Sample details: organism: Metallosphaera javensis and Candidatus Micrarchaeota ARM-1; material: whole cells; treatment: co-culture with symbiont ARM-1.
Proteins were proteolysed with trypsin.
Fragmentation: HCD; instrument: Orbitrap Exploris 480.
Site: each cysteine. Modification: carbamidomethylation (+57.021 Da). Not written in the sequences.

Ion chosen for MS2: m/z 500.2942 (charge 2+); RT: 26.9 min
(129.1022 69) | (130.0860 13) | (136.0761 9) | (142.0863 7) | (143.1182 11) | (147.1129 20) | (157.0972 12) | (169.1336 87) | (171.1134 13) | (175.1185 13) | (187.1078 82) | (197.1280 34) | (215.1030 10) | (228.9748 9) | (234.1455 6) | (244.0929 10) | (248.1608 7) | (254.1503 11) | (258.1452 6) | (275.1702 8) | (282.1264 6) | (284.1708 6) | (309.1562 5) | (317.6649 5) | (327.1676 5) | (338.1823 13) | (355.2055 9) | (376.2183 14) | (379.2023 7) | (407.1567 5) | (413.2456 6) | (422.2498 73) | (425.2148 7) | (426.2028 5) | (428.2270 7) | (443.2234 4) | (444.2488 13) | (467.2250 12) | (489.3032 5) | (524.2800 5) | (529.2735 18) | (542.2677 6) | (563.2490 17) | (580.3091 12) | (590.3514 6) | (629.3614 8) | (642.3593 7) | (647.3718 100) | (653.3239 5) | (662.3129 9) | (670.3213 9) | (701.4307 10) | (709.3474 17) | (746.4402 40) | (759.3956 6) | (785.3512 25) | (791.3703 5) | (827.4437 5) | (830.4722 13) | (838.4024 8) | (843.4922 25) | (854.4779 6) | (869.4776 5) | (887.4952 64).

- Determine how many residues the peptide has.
  Residues: 10.

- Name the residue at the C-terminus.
  Residue: lysine (K).

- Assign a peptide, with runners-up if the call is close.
  1. GVPVGTITQK (very strong)

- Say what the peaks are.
  129.1022 -> a2 | 130.0860 -> y1-NH3 | 147.1129 -> y1 | 157.0972 -> b2 | 254.1503 -> b3 | 258.1452 -> y2-NH3 | 275.1702 -> y2 | 376.2183 -> y3 | 413.2456 -> y8-H2O 2+ | 422.2498 -> y8 2+ | 489.3032 -> y4 | 590.3514 -> y5 | 629.3614 -> y6-H2O | 647.3718 -> y6 | 746.4402 -> y7 | 843.4922 -> y8

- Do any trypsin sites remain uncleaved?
  None were missed.

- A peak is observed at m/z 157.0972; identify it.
  At m/z 157.0972: b2, corresponding to the first 2 residues (GV), charge 1+.

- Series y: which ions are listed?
  y1, y2, y3, y4, y5, y6, y7 and y8.

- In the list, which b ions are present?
  b2 and b3.